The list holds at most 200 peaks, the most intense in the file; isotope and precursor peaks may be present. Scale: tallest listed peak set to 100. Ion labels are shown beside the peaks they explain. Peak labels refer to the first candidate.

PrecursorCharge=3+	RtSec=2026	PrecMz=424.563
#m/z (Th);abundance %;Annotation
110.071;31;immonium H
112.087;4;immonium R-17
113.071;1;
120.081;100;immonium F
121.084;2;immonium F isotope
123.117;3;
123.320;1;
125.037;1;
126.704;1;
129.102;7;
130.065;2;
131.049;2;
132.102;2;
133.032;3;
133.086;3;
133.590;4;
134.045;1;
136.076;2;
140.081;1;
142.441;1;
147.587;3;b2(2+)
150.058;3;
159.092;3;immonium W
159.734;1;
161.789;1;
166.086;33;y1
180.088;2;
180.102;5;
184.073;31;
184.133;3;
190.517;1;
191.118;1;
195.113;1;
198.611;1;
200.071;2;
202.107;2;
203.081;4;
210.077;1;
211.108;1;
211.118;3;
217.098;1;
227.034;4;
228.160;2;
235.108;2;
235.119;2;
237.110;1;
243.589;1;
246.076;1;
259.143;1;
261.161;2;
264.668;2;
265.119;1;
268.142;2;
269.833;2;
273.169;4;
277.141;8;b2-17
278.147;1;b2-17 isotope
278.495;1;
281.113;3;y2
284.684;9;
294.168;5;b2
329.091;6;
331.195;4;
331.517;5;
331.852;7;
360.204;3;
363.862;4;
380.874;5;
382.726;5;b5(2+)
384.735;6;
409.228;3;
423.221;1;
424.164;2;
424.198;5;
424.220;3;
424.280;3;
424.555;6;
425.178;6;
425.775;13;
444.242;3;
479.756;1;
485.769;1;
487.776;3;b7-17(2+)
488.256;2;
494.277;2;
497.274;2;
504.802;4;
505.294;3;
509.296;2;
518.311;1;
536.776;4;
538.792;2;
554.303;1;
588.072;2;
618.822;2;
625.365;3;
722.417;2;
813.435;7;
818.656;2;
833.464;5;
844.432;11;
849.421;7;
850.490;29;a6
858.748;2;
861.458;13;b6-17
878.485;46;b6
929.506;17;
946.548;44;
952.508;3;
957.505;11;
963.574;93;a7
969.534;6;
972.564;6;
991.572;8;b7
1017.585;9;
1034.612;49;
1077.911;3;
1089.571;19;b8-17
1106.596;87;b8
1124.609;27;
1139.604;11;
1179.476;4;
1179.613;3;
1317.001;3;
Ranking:
1. HRWKRNLDF, 99%
Source protein: Plexin domain-containing protein 2 (PLXDC2, Q6UX71)
Observed mass: 1270.667 Da

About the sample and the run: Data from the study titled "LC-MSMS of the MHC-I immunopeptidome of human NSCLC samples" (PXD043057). Sample organism: Homo sapiens. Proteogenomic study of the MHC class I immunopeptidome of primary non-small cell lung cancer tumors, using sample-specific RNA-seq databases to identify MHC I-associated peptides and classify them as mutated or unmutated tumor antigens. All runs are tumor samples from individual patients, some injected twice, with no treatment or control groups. Sample conditions: material: lung tumor tissue; clinical group: non-small cell lung carcinoma; extract: MHC class I immunoprecipitation (W6/32), eluted peptides. These peptides were analyzed without prior protease digestion. The instrument used was orbitrap.